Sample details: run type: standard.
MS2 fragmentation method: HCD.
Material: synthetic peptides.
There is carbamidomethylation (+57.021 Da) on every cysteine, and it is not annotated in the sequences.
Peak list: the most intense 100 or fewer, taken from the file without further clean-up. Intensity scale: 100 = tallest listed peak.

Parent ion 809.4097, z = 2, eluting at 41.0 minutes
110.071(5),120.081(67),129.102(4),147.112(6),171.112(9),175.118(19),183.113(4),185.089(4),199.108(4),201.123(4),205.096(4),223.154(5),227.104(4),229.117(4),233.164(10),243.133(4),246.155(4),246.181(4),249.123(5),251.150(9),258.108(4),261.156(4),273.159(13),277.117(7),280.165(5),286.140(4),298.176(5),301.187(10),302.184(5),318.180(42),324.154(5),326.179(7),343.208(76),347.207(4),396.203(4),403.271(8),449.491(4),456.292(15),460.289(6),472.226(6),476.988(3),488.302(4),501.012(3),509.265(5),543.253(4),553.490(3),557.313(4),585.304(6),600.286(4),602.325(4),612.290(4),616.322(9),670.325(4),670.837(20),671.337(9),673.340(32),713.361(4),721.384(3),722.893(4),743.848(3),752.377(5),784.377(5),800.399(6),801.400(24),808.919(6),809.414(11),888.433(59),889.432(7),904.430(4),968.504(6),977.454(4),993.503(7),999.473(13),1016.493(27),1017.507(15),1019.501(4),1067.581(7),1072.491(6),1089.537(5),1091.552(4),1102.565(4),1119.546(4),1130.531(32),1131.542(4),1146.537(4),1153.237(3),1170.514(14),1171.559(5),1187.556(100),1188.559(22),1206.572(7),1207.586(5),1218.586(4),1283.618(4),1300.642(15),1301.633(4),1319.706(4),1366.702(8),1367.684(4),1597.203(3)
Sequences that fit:
* LGFLGNQSQGCLPAR | 0.99
Modified residues: only the fixed ones; Molecular formula: C69H112N22O21S; Calculated monoisotopic mass: 1616.8093 Da; Error: -2.8 ppm; Bond coverage: 13 of 14; Residues the ladder does not order: L1-G2
Fragment annotation:
* 120.081 = immonium F
* 171.112 = b2
* 175.118 = y1
* 205.096 = int(GF)
* 233.164 = int(FL-CO)
* 246.155 = y2
* 261.156 = int(FL)
* 318.180 = b3
* 326.179 = y3-NH3
* 343.208 = y3
* 456.292 = y4
* 585.304 = b6-NH3
* 602.325 = b6
* 616.322 = y5
* 673.340 = y6
* 713.361 = b7-NH3
* 784.377 = y7-NH3
* 800.399 = prec-H2O 2+
* 801.400 = y7
* 809.414 = prec 2+
* 888.433 = y8
* 889.432 = y8 13C
* 999.473 = y9-NH3
* 1016.493 = y9
* 1130.531 = y10
* 1131.542 = y10 13C
* 1187.556 = y11
* 1188.559 = y11 13C
* 1283.618 = y12-NH3
* 1300.642 = y12